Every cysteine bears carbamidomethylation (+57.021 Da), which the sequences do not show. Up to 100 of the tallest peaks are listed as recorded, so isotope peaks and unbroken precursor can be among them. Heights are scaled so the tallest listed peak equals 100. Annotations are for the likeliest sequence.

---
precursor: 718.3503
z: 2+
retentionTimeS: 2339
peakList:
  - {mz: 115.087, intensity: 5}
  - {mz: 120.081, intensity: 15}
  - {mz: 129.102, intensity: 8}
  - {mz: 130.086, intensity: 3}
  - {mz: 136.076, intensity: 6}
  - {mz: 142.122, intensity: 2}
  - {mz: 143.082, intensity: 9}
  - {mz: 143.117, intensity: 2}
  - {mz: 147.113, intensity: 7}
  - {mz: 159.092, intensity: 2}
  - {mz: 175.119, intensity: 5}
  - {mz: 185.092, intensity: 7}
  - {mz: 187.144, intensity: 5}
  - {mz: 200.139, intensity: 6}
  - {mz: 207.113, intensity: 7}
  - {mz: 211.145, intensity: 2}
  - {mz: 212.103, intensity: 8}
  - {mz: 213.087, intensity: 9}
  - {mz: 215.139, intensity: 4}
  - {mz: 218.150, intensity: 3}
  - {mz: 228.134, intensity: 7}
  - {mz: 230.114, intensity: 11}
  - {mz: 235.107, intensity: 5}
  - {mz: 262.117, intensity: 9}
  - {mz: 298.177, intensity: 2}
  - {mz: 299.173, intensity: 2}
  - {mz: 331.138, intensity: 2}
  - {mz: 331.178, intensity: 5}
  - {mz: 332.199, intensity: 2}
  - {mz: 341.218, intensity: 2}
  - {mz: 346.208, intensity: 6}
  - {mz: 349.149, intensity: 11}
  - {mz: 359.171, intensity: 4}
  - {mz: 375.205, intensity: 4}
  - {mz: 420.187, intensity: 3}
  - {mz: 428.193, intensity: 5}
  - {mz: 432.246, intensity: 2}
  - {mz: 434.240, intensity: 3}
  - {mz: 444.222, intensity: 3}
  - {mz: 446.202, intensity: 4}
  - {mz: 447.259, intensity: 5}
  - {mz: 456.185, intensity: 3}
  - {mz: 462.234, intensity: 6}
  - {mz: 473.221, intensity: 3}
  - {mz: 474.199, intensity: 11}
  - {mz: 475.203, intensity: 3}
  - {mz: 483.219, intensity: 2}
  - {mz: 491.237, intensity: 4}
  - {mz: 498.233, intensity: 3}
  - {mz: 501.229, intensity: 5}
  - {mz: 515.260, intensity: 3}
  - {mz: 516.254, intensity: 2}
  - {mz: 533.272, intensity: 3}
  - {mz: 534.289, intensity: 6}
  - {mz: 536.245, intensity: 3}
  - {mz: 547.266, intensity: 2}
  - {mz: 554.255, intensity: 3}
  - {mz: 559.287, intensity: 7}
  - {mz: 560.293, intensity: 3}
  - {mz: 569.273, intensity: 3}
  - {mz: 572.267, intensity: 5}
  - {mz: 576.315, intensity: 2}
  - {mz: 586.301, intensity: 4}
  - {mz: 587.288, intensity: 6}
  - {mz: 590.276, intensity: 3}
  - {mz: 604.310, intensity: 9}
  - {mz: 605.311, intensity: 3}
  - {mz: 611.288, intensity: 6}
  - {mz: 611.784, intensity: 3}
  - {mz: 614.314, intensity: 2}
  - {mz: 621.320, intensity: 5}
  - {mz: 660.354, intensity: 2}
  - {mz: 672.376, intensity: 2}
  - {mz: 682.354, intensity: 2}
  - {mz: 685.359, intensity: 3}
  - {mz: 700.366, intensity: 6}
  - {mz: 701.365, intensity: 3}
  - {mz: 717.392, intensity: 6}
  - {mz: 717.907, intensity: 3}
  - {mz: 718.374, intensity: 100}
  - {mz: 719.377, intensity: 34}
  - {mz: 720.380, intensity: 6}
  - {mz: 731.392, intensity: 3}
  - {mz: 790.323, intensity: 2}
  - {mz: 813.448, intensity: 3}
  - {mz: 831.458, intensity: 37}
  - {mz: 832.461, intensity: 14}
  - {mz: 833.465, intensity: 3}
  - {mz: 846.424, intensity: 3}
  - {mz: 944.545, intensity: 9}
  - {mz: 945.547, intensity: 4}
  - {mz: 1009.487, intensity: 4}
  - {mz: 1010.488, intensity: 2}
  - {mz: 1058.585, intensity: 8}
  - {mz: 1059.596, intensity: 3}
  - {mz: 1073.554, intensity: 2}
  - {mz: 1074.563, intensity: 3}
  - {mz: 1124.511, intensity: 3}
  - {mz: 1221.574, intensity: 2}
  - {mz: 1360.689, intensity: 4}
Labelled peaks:
147.113,y1+
432.246,y4+
547.266,y5+
660.354,y6+
731.392,y7+
846.424,y8+
1009.487,y9+
1124.511,y10+
1221.574,y11+
611.288,y11++
215.139,b2+
590.276,b5+
129.102,y1-H2O+
130.086,y1-NH3+
554.255,y10-NH3++
572.267,b5-H2O+
187.144,a2+
136.076,immonium Y
611.784,y11++ isotope
1010.488,y9+ isotope
First choice: LTPDYDALDVAN(deam)K
Confidence: 0.80
Precursor neutral mass: 1434.686 Da

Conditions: The sample analysed here came from Arabidopsis thaliana. Experimental condition: material: 7-day-old seedling lysate. Proteins were subjected to digestion with trypsin. Source instrument: Q Exactive HF-X.